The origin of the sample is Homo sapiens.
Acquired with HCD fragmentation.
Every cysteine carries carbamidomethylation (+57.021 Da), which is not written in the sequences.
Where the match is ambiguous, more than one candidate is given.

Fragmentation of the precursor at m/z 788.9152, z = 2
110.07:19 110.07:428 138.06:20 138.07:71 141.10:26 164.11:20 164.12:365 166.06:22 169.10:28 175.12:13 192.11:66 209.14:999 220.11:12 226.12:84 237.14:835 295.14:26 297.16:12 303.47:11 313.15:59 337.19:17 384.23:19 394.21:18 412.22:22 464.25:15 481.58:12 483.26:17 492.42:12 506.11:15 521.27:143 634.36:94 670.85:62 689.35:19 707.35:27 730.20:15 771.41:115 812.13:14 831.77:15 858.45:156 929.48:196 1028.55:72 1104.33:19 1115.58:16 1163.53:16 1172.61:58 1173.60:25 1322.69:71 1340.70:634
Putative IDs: {"HVPAGSVASHLGTTSR": "secure"}
Mods: none | Formula: C66H109N23O22 | Calculated mass: 1575.8118 Da | Mass error: +2.6 ppm | Bonds covered: 11 of 15 | From protein: Tumor necrosis factor ligand superfamily member 8 (TNFSF8, P32971) | Position in protein: 21-36 | Taxon: Homo sapiens | Order taken from the database: H1-V2, P3-A4, T13-S15
Labelled peaks: a2 at 209.14, b2 at 237.14, y14 at 1340.70, imm. H at 110.07, y9 at 929.48, y8 at 858.45, y5 at 521.27, y7 at 771.41, y6 at 634.36, int. PAG at 226.12, y10 at 1028.55, y14-H2O at 1322.69, y14²⁺ at 670.85, int. PAGS at 313.15, y12 at 1172.61, int. PA at 169.10, int. PA-CO at 141.10, int. PAGSV at 412.22, int. PAGSVA at 483.26, y11 at 1115.58, y4 at 464.25, y1 at 175.12